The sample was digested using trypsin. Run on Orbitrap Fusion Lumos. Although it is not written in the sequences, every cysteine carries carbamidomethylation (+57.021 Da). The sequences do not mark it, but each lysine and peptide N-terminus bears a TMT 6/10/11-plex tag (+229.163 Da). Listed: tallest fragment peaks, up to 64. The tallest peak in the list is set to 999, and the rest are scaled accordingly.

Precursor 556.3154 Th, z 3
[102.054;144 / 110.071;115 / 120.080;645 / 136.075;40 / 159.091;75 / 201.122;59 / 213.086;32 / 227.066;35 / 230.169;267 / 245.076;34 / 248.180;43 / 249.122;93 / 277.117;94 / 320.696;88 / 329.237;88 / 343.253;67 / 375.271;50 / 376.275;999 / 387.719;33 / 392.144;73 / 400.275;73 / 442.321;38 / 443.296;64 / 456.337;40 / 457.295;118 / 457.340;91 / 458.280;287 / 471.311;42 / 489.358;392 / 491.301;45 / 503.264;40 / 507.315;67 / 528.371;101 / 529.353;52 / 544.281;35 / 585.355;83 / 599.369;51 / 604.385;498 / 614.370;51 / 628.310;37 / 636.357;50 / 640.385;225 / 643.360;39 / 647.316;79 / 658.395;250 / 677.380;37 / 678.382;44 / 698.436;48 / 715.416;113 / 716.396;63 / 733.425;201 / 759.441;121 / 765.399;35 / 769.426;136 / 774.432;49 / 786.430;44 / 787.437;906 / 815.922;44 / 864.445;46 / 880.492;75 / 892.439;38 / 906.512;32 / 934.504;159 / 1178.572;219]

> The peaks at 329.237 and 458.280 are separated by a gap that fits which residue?
The distance between the peaks is 129.043, which fits the residue mass of glutamate (E), 129.043.

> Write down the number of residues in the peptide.
Number of residues: 10.

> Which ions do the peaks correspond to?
{"376.28": "y1", "489.36": "y2", "604.39": "y3", "733.43": "y4", "880.49": "y5", "329.24": "b1", "458.28": "b2", "658.40": "b4", "787.44": "b5", "934.50": "b6", "1178.57": "b8", "715.42": "y4-H2O", "716.40": "y4-NH3", "640.39": "b4-H2O", "769.43": "b5-H2O", "529.35": "a3", "759.44": "a5", "906.51": "a6", "201.12": "int(VT)", "227.07": "int(ED-H2O)", "245.08": "int(ED)", "249.12": "int(EF-CO)", "277.12": "int(EF)", "392.14": "int(FED)", "102.05": "E immonium", "120.08": "F immonium", "230.17": "cleaved tag"}

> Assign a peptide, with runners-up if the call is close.
VEVTEFEDIK
Probability correct: 0.99
Competing matches: none

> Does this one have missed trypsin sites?
Zero.

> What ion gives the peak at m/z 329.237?
m/z 329.237 is assigned as b1, that is, the first residue (V), charge 1+.

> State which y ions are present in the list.
y1, y2, y3, y4 and y5.